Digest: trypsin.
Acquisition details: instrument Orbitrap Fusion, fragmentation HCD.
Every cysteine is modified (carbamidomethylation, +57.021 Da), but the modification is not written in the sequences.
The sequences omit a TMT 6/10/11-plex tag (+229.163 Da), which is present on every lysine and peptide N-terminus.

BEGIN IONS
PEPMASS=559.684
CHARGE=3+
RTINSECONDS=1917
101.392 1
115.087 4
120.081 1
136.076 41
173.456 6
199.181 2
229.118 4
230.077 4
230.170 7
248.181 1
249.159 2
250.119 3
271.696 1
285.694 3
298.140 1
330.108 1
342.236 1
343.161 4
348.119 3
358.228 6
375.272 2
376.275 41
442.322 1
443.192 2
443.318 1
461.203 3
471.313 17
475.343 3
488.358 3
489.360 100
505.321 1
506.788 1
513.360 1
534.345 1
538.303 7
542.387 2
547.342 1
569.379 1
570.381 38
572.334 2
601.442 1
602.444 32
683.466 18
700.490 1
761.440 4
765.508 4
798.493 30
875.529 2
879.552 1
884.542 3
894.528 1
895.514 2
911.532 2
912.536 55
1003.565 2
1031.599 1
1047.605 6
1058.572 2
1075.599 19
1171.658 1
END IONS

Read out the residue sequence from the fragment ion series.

With m/z 559.684 and charge 3+, the precursor has a neutral mass of 1676.030 Da.

y ladder, read from the C-terminal end, beginning with water plus a proton (19.018):
y1 376.275: +357.257 = K(+229.16)
y2 489.360: +113.085 = L/I
y3 602.444: +113.084 = L/I
y4 765.508: +163.064 = Y
y5 879.552: +114.044 = N
From the last y ion to the whole peptide (MH+): 797.49 = a stretch of undetermined residues

b-ion ladder, read starting at the N-terminus, from a single proton (1.007):
b1 358.228: +357.221 = Q with the terminal +229.16
b2 471.313: +113.085 = L/I
b3 570.381: +99.068 = V
b4 683.466: +113.085 = L/I
b5 798.493: +115.027 = D
b6 912.536: +114.043 = N
b7 1075.599: +163.063 = Y
MH+ minus water minus the last b ion: 583.43 = a stretch of undetermined residues

Calculated mass 1676.028 Da; matched peptide QLVLDNYILK. The ladders do not distinguish L from I.

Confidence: 0.99
Assignments: {"136.08": "imm. Y", "229.12": "int LD", "230.08": "int DN", "230.17": "cleaved tag", "343.16": "int LDN", "358.23": "b1", "376.28": "y1", "443.32": "a2", "471.31": "b2", "489.36": "y2", "542.39": "a3", "570.38": "b3", "602.44": "y3", "683.47": "b4", "765.51": "y4", "798.49": "b5", "879.55": "y5", "884.54": "a6", "894.53": "b6-H2O", "895.51": "b6-NH3", "912.54": "b6", "1047.61": "a7", "1058.57": "b7-NH3", "1075.60": "b7", "1171.66": "b8-NH3"}